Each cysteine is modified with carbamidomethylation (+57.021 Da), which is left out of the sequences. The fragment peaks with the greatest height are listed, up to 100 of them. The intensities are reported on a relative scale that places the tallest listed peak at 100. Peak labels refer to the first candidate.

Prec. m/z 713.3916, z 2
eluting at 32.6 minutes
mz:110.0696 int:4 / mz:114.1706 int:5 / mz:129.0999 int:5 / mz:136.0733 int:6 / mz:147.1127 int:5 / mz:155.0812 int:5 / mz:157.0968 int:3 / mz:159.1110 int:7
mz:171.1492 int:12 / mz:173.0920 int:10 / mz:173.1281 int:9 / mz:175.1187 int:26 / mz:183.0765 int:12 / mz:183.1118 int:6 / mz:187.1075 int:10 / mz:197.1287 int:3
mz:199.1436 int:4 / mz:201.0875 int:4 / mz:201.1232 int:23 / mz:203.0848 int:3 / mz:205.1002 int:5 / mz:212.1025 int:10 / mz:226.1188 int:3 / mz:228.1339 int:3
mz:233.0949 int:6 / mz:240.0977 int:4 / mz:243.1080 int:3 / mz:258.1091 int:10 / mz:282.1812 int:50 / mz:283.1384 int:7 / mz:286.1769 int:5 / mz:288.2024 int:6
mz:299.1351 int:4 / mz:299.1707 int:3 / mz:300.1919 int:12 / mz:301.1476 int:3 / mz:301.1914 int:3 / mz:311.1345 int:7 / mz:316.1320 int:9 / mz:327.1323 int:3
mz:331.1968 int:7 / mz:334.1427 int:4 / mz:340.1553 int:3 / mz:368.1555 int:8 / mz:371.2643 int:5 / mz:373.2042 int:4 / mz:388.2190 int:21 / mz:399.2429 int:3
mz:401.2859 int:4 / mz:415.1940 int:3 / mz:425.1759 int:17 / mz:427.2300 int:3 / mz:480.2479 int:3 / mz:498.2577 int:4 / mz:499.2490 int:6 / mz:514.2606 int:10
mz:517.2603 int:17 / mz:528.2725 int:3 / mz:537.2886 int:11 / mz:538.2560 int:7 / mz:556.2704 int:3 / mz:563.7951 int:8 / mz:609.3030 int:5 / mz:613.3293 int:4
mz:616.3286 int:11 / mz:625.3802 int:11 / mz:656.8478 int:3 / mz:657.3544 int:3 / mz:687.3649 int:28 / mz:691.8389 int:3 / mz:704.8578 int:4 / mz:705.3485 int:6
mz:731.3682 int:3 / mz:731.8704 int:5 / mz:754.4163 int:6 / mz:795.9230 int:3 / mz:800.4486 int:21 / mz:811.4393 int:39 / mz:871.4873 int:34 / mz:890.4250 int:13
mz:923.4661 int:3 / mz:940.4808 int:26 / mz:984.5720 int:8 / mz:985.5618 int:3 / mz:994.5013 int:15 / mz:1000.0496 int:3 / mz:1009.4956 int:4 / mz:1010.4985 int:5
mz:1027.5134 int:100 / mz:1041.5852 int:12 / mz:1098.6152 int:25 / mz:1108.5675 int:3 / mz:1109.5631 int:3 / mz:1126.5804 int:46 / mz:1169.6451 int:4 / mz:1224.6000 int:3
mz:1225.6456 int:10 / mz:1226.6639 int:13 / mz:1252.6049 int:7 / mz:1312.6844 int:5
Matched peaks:
y1 +R	175.1187
y2 +L	288.2024
y3 +L	401.2859
y5 +SH	625.3802
y6 +E	754.4163
y7 +G	811.4393
y8 +E	940.4808
y9 +S	1027.5134
y9^2	514.2606
y10 +V	1126.5804
y10^2	563.7951
y11 +V	1225.6456
y11^2	613.3293
y12 +S	1312.6844
y12^2	656.8478
b2 +LS	201.1232
b3 +V	300.1919
y9-18	1009.4956
y10-18	1108.5675
y10-17	1109.5631
b2-18	183.1118
b3-18	282.1812
a2	173.1281
int. SV-28	159.1110
int. VV-28	171.1492
int. SV	187.1075
int. VV	199.1436
int. SVV	286.1769
int. SVVS	373.2042
H immonium	110.0696
y12^2 M+1	657.3544
y9-18 M+1	1010.4985
Top candidate: LSVVSEGESHLLR (near certain, 99%)
Elemental formula: C61H104N18O21
Error: +4.4 ppm
Backbone bonds with an ion: 11 of 12
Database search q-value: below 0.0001
Protein match: PDZ and LIM domain protein 2 (PDLIM2, Q3T0C8)
Position in protein: 201-213
Organism: Bos taurus
Another precursor seems to contribute: EAGAGGLAIAVEGPSK, 2+, precursor 713.88. Ions: y1 147.1127, b2 201.0875, b3 258.1091, y3 331.1968, y4 388.2190, y5 517.2603, b7 556.2704, y6 616.3286, y7 687.3649, y8 800.4486, y9 871.4873, y10 984.5720, y11 1041.5852, y12 1098.6152, y13 1169.6451, y14 1226.6639

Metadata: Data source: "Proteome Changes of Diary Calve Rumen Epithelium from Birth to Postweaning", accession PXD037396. The origin of the sample is Bos taurus. The digest was prepared with trypsin. Instrument and fragmentation method: Q Exactive HF, HCD.